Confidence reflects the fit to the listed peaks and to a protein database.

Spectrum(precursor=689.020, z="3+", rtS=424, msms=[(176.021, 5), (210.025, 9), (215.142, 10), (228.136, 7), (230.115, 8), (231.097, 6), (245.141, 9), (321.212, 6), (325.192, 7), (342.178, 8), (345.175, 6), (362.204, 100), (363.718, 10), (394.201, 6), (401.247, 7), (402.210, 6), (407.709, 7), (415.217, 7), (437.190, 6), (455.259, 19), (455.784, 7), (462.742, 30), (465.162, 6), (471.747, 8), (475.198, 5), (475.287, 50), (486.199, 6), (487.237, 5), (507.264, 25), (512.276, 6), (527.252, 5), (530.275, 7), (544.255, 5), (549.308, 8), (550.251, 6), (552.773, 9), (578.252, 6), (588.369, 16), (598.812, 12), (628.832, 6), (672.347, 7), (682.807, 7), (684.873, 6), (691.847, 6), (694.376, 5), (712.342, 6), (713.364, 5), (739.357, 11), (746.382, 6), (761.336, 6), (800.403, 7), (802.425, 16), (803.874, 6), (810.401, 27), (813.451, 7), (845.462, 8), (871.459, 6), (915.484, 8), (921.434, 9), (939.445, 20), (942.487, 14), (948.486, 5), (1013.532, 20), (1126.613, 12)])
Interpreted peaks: 362.204 (y3) | 475.287 (y4) | 588.369 (y5) | 739.357 (y6) | 810.401 (y7) | 939.445 (y8) | 342.178 (b3) | 455.259 (b4) | 512.276 (b5) | 813.451 (b8) | 942.487 (b9) | 1013.532 (b10) | 1126.613 (b11) | 345.175 (y3-NH3) | 921.434 (y8-H2O) | 694.376 (b7-H2O) | 231.097 (internal-TE) | 415.217 (internal-ITEA) | 465.162 (internal-IEAC(triox))
Call: VNQIGSITEAIEAC(triox)LLSQK
Match confidence: strong
Modified residues: trioxidation on C14; Monoisotopic mass: 2064.0409 Da; Explained intensity: 49%; Bonds covered: 12 of 18; Protein: Enolase (ENO, Q8IJN7); Protein positions: 357-375; Taxon: Plasmodium falciparum; Observed mass: 2064.038 Da

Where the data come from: Origin (species): Plasmodium falciparum 3D7. Sample conditions: strain: 3D7. Cleaved with trypsin. MS/MS acquired on impact II.